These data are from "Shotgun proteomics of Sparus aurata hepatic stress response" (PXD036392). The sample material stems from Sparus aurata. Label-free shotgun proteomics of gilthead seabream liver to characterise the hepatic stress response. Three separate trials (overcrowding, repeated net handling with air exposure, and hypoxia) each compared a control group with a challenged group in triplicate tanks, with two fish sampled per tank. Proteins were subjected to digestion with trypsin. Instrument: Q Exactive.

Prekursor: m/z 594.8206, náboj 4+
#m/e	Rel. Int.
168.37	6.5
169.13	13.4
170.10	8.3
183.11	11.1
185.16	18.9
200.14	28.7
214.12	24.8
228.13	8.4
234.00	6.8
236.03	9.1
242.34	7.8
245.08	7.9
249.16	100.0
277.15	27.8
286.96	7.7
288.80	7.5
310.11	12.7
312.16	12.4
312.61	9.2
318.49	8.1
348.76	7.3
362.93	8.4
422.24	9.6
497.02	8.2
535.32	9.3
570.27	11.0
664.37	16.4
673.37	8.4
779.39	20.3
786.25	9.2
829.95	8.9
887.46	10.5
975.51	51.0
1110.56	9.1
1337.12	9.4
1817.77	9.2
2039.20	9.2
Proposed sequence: YLVNIDGHFLTKPVDELFQK
Assignment confidence: 0.90
Modifications: none
Chemical formula: C112H170N26O31
Theoretical neutral mass: 2375.2525 Da
Precursor mass error: +0.3 ppm
Bonds covered: 8 of 19
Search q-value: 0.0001
Observed mass: 2375.253 Da
Fragment matches: 422.24 -> y3 | 535.32 -> y4 | 664.37 -> y5 | 779.39 -> y6 | 975.51 -> y8 | 829.95 -> y14^2 | 887.46 -> y15^2 | 277.15 -> b2 | 249.16 -> a2 | 200.14 -> int. NI-28 | 214.12 -> int. VN | 228.13 -> int. NI | 245.08 -> int. DE | 310.11 -> int. DGH | 312.16 -> int. PVD